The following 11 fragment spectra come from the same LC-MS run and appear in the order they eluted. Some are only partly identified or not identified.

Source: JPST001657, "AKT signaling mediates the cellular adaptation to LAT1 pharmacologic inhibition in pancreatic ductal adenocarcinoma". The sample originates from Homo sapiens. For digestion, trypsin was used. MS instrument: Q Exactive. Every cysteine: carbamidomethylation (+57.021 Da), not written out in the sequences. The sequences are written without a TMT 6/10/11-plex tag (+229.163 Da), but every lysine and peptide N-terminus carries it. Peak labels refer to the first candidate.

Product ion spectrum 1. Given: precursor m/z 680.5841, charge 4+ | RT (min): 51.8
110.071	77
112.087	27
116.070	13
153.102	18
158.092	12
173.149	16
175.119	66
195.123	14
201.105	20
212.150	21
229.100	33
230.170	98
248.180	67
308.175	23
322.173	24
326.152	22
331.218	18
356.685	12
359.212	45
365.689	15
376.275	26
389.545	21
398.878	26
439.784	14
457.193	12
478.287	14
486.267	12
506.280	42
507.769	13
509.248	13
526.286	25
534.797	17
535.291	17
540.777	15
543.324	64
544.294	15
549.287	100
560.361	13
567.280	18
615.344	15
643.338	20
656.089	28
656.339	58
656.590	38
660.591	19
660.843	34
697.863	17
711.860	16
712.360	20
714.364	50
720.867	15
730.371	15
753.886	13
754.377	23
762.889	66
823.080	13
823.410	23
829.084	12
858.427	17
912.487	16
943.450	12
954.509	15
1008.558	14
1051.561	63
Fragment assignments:
175.12  y1 +R
543.32  y5
486.27  y9^2
534.80  y10^2 +P
714.36  y13^2 +PMM
762.89  y14^2 +P
359.21  b1 +E
506.28  b2 +F
643.34  b3 +H
322.17  b3^2
730.37  b4 +S
365.69  b4^2
858.43  b6 +AG
507.77  b7^2 +R
158.09  y1-17
954.51  y9-17
1051.56  y10-17
526.29  y10-17^2
753.89  y14-18^2
754.38  y14-17^2
712.36  b4-18
356.69  b4-18^2
549.29  b8-98^2
711.86  b11-98^2
331.22  a1
478.29  a2
615.34  a3
656.09  p-98^4
201.11  internal PM-28
229.10  internal PM
326.15  internal PPM
457.19  internal PPMM
110.07  immonium H
112.09  immonium R-17
230.17  intact tag
656.34  p-98^4 isotope
656.59  p-98^4 2nd isotope
Rank 1: EFHSAGRT[+79.9663]PPMMPGSQRPLSAR, probability 0.99
Bonds covered: 12 of 21
Order not fixed by the main ion series: A5-G6, P10-M12, G14-R17, P18-A21

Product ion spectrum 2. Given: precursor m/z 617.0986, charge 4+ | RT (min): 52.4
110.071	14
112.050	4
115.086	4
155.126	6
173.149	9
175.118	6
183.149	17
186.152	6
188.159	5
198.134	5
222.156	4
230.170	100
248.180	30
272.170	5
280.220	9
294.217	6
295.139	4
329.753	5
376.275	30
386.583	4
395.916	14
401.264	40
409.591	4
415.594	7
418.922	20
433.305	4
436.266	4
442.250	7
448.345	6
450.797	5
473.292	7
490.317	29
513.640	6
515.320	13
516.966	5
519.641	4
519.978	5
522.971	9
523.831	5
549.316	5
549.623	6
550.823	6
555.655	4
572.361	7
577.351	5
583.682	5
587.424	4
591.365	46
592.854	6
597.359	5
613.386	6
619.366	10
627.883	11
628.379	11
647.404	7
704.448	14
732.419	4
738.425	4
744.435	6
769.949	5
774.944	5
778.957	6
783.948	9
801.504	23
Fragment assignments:
376.28  y1 +K
490.32  y2 +N
591.37  y3 +T
704.45  y4 +L
801.50  y5 +P
587.42  b1 +K
294.22  b1^2
401.26  b3^2 +VD
450.80  b4^2 +V
515.32  b5^2 +E
395.92  b6^3 +R
473.29  y2-17
627.88  b7-98^2
783.95  b11-98^2
230.17  intact tag
628.38  b7-98^2 isotope
Rank 1: KVDVERS[+79.9663]PGGTPLTNK, probability 0.85 / KVDVERSPGGT[+79.9663]PLTNK, probability 0.15
The doubt is over which residue is modified.
Bonds covered: 10 of 15
Order not fixed by the main ion series: V2-D3, S7-T11

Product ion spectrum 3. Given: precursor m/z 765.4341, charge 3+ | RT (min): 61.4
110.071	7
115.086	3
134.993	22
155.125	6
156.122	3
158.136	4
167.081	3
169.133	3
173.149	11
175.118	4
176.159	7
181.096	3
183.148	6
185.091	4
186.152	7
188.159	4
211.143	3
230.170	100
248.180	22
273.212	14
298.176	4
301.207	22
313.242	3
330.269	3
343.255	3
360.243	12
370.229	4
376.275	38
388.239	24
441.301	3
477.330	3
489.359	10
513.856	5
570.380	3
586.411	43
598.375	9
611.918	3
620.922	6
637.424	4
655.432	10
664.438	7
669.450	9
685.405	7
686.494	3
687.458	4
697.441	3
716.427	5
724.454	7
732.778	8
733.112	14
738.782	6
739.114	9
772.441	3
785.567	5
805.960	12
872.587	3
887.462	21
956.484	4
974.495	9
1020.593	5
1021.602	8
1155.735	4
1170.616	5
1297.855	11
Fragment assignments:
376.28  y1 +K
489.36  y2 +I
586.41  y3 +P
301.21  b1 +A
388.24  b2 +S
598.38  b4 +PL
685.41  b5 +S
772.44  b6 +S
887.46  b7 +D
974.50  b8 +S
1170.62  b10 +PV
669.45  y4-98
513.86  y5-98^2
611.92  y7-98^2
655.43  y8-98^2
370.23  b2-18
956.48  b8-18
805.96  b12-98^2
273.21  a1
360.24  a2
570.38  a4
732.78  p-98^3
167.08  internal SP-18
183.15  internal PL-28
185.09  internal SP
211.14  internal PL
298.18  internal SPL
230.17  intact tag
733.11  p-98^3 isotope
Rank 1: ASPLSSDSPVKT[+79.9663]PIK, probability 0.98
Bonds covered: 11 of 14
Order not fixed by the main ion series: P3-L4, P9-V10, K11-T12

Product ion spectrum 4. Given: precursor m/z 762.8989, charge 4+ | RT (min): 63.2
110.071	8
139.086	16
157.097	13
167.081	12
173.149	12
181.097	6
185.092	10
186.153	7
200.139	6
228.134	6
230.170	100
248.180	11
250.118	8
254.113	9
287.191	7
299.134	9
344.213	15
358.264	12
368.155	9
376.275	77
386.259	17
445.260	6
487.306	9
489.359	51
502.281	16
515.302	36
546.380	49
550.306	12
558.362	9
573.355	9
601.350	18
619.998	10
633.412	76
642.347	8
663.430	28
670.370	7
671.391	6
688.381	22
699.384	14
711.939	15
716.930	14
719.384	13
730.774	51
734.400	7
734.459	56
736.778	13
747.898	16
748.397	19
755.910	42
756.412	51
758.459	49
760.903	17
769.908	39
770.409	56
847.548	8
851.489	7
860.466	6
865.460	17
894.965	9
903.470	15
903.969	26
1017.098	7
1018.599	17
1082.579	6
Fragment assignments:
376.28  y1 +K
489.36  y2 +L
546.38  y3 +G
633.41  y4 +S
734.46  y5 +T
847.55  y6 +L
344.21  b1 +N
445.26  b2 +T
502.28  b3 +G
601.35  b4 +V
688.38  b5 +S
550.31  b9^2
642.35  b11^2 +PS
719.38  b13^2 +PG
769.91  b14^2 +T
358.26  y1-18
670.37  b5-18
1082.58  b9-17
760.90  b14-18^2
903.47  b17-98^2
573.36  a4
299.13  internal PSN
230.17  intact tag
770.41  b14^2 isotope
903.97  b17-98^2 isotope
Rank 1: NTGVSPASRPSPGTPTS[+79.9663]PSNLTSGLK, probability 0.50 / NTGVSPASRPSPGT[+79.9663]PTSPSNLTSGLK, probability 0.35 / NTGVSPASRPSPGTPT[+79.9663]SPSNLTSGLK, probability 0.10
The doubt is over which residue is modified.

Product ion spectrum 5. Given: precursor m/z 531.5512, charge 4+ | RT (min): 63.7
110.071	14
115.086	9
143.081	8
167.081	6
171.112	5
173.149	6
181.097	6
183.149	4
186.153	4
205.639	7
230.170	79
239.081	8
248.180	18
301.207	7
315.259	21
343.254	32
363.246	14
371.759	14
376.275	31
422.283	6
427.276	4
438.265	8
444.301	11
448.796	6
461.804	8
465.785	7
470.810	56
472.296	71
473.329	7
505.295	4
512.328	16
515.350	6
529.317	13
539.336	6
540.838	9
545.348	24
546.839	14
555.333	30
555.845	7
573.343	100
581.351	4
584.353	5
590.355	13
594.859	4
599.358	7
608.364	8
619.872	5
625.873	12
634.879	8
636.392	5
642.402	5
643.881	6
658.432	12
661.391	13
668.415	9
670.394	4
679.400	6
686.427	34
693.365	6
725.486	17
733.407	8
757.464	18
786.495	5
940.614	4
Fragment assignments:
376.28  y1 +K
371.76  y4^2 +PIR
422.28  y5^2 +T
940.61  y6 +P
470.81  y6^2
343.25  b1 +I
472.30  b2 +E
573.34  b3 +T
686.43  b4 +I
757.46  b5 +A
515.35  y2-17
725.49  y4-17
363.25  y4-17^2
461.80  y6-18^2
512.33  y7-98^2
555.85  y8-98^2
599.36  y9-98^2
634.88  y10-98^2
670.39  y11-98^2
555.33  b3-18
668.42  b4-18
315.26  a1
444.30  a2
545.35  a3
658.43  a4
115.09  internal AA-28
143.08  internal AA
230.17  intact tag
Rank 1: IETIAASST[+79.9663]PTPIRK, probability 0.95
Bonds covered: 9 of 14
Order not fixed by the main ion series: A6-T9, P12-R14

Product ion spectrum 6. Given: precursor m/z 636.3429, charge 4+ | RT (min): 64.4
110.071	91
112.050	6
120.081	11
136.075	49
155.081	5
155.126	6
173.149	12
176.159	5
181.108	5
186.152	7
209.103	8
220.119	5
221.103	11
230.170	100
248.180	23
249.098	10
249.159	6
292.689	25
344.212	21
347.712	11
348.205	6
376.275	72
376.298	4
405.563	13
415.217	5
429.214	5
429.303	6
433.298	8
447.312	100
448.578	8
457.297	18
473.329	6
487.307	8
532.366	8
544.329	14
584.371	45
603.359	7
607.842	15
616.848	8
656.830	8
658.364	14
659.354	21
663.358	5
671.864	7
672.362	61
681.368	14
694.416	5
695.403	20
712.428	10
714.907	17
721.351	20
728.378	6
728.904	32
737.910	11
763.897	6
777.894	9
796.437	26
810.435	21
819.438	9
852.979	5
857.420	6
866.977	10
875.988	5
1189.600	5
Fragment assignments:
376.28  y1 +K
447.31  y2 +A
584.37  y3 +H
292.69  y3^2
712.43  y4 +Q
344.21  b1 +N
457.30  b2 +L
544.33  b3 +S
659.35  b4 +D
656.83  b7^2 +S[+79.9663]EK
721.35  b8^2 +E
777.89  b9^2 +L
694.42  y4-18
695.40  y4-17
348.21  y4-17^2
728.38  b5-98
857.42  b6-98
607.84  b7-98^2
672.36  b8-98^2
728.90  b9-98^2
810.44  b10-98^2
866.98  b11-98^2
429.30  a2
181.11  internal HA-28
209.10  internal HA
487.31  internal EK
110.07  immonium H
136.08  immonium Y
230.17  intact tag
Rank 1: NLSDS[+79.9663]EKELYIQHAK, probability 0.99
Bonds covered: 11 of 14
Order not fixed by the main ion series: S5-K7, Y10-I11

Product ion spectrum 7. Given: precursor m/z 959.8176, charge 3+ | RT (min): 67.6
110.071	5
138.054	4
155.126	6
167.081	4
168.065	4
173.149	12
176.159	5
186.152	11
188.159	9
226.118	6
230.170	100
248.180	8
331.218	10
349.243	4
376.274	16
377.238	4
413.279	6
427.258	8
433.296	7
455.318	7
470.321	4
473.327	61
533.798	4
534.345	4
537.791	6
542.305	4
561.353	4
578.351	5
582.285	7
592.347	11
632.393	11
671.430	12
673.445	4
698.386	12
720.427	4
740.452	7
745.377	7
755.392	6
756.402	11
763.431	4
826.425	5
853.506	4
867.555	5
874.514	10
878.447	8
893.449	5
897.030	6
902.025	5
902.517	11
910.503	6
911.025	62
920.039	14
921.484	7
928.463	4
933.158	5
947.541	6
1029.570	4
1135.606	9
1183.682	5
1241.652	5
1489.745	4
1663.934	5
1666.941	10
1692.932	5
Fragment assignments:
376.27  y1 +K
433.30  y2 +G
561.35  y3 +Q
632.39  y4 +A
763.43  y5 +M
910.50  y6 +F
1135.61  y8 +PQ
1489.75  y11 +PPC
745.38  y11^2
331.22  b1 +T
582.29  b8^2
853.51  b6-98
427.26  b6-98^2
230.17  intact tag
Rank 1: TPSLRS[+79.9663]PDQPPPCPQFMAQGK, probability 0.70 / TPS[+79.9663]LRSPDQPPPCPQFMAQGK, probability 0.15
The doubt is over which residue is modified.

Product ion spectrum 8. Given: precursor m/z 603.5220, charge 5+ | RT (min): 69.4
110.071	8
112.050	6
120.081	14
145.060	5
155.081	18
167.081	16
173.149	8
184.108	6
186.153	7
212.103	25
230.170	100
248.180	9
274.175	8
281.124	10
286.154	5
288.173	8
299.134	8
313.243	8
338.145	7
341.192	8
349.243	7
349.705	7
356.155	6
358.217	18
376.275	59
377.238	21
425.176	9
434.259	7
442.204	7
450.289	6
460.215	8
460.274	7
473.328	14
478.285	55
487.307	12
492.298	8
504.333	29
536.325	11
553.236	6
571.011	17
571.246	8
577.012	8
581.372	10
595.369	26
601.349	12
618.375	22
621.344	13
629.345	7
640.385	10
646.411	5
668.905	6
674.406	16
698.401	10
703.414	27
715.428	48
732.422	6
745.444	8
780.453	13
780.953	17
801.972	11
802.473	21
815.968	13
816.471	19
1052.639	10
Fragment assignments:
376.28  y1 +K
504.33  y2 +Q
618.38  y3 +N
715.43  y4 +P
358.22  y4^2
377.24  b1 +F
478.29  b2 +T
674.41  b4 +PV
745.44  b5 +A
595.37  b7^2 +SK
668.91  b8^2 +F
487.31  y2-17
601.35  y3-17
698.40  y4-17
349.71  y4-17^2
460.27  b2-18
703.41  b9-98^2
780.45  b11-98^2
815.97  b12-98^2
349.24  a1
450.29  a2
646.41  a4
145.06  internal GS
155.08  internal PG
184.11  internal PN-28
212.10  internal PN
299.13  internal PGGS
356.16  internal PGGSG
120.08  immonium F
230.17  intact tag
780.95  b11-98^2 isotope
816.47  b12-98^2 isotope
Rank 1: FTPVASKFS[+79.9663]PGAPGGSGSQPNQK, probability 0.99
Bonds covered: 10 of 22
Order not fixed by the main ion series: P3-V4, S6-K7, S9-Q19

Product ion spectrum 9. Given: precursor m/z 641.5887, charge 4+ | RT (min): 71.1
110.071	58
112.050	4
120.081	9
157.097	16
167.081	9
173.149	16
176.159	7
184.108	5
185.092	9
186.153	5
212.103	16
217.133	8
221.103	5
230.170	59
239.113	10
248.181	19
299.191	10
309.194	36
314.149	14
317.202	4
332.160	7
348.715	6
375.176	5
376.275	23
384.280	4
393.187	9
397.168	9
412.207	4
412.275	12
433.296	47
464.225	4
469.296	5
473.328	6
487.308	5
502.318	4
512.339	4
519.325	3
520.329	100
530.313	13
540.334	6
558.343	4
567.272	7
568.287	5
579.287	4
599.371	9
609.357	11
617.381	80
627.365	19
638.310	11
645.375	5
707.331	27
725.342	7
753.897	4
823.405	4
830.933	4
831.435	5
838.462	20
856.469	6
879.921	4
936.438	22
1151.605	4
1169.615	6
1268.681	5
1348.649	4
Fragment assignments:
376.28  y1 +K
433.30  y2 +G
520.33  y3 +S
617.38  y4 +P
309.19  y4^2
397.17  b1 +S[+79.9663]
567.27  b3 +IG
638.31  b4 +A
725.34  b5 +S
936.44  b7 +PN
502.32  y3-18
599.37  y4-18
412.28  b2-98
469.30  b3-98
540.33  b4-98
627.37  b5-98
707.33  b5-18
838.46  b7-98
1169.62  b10-98
1268.68  b11-98
1348.65  b11-18
753.90  b13-98^2
879.92  b15-18^2
157.10  internal SP-28
167.08  internal SP-18
184.11  internal PN-28
185.09  internal SP
212.10  internal PN
221.10  internal HT-18
239.11  internal HT
314.15  internal PFS-18
332.16  internal PFS
568.29  internal PFSVH
110.07  immonium H
120.08  immonium F
230.17  intact tag
Rank 1: S[+79.9663]IGASPNPFSVHTATAVPSGK, probability 0.98
Bonds covered: 9 of 20
Order not fixed by the main ion series: I2-G3, P6-N7, P8-V17

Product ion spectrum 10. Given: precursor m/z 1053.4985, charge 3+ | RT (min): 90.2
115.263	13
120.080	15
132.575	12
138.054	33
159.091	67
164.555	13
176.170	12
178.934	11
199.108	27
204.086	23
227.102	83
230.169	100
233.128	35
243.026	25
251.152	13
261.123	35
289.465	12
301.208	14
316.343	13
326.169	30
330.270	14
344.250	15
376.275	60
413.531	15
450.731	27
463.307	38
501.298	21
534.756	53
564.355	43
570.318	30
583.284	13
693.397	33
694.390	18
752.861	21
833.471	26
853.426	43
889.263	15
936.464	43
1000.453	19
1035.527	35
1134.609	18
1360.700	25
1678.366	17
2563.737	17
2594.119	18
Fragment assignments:
376.28  y1 +K
463.31  y2 +S
564.36  y3 +T
693.40  y4 +E
853.43  y5 +C
1000.45  y6 +M[+15.9949]
501.30  b2 +RD
251.15  b2^2
936.46  y6-64
1035.53  y7-64
1360.70  y10-64
570.32  b3-18
534.76  b7-18^2
583.28  b8-18^2
326.17  internal PEV
120.08  immonium F
159.09  immonium W
230.17  intact tag
Rank 1: RDSFIGT[+79.9663]PYWMAPEVVM[+15.9949]CETSK, probability 0.55 / RDSFIGTPY[+79.9663]WMAPEVVM[+15.9949]CETSK, probability 0.35
The doubt is over which residue is modified.

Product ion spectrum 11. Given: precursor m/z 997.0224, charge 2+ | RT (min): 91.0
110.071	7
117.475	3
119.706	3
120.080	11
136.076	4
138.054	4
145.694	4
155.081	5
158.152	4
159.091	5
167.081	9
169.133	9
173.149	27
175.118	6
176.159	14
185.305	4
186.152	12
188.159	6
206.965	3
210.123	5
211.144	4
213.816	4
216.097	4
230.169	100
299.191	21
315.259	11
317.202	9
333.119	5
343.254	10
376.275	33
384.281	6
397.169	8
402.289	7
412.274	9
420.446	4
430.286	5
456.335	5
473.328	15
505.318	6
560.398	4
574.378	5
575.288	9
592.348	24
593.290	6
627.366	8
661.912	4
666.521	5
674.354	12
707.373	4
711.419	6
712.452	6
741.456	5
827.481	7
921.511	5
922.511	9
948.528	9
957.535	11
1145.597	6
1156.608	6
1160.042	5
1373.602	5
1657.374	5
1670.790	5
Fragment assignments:
376.28  y1 +K
505.32  y2 +E
592.35  y3 +S
707.37  y4 +D
921.51  y6 +LT
397.17  b1 +S[+79.9663]
412.27  b2-98
593.29  b3-18
627.37  b4-98
827.48  b6-98
120.08  immonium F
230.17  intact tag
Rank 1: S[+79.9663]LTNLSFLTDSEK, probability 0.65 / SLT[+79.9663]NLSFLTDSEK, probability 0.20 / SLTNLS[+79.9663]FLTDSEK, probability 0.10
The doubt is over which residue is modified.